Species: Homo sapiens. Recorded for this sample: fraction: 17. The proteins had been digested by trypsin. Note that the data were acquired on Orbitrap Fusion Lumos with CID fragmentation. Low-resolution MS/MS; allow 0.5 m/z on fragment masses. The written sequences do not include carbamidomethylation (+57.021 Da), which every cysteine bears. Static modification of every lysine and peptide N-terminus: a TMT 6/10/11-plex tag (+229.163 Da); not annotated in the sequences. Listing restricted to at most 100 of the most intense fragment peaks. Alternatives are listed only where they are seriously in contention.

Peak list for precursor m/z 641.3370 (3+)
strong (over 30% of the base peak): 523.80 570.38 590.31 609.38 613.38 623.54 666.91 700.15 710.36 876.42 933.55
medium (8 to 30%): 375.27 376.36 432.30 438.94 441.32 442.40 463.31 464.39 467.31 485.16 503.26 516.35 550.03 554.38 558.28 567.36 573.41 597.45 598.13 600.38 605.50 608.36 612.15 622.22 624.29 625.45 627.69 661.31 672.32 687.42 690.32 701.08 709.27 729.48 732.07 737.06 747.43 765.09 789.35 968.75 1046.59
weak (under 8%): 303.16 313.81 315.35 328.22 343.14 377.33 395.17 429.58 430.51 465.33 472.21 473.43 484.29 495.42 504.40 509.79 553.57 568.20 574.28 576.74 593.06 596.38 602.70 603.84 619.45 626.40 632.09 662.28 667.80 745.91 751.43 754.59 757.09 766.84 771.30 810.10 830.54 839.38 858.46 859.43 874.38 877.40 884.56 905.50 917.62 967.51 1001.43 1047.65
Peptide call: LQEFWISQASAEQR, 99%
Modifications: only the fixed ones | Chemical formula: C83[13C]4H133N22[15N]O26 | Calculated mass: 1920.9897 Da | Precursor mass error: -0.3 ppm | Explained intensity: 36% | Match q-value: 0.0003 | Protein's organism: Homo sapiens | Residues the ladder does not order: L1-E3, Q13-R14
Assigned peaks: b9++ = 666.91; b6++ = 523.80; y5 = 590.31; b10++ = 710.36; b5 = 933.55; y8 = 876.42; y6 = 661.31; y4 = 503.26; b7++ = 567.36; b11-H2O++ = 737.06; b6 = 1046.59; b7-H2O++ = 558.28; y8++ = 438.94; y7 = 789.35; y3 = 432.30; b3 = 600.38; b4 = 747.43; b11++ = 745.91; b6 13C = 1047.65; y2 = 303.16; a1 = 315.35; y6 13C = 662.28; y8 13C = 877.40; y4 13C = 504.40; y7++ = 395.17; y9++ = 495.42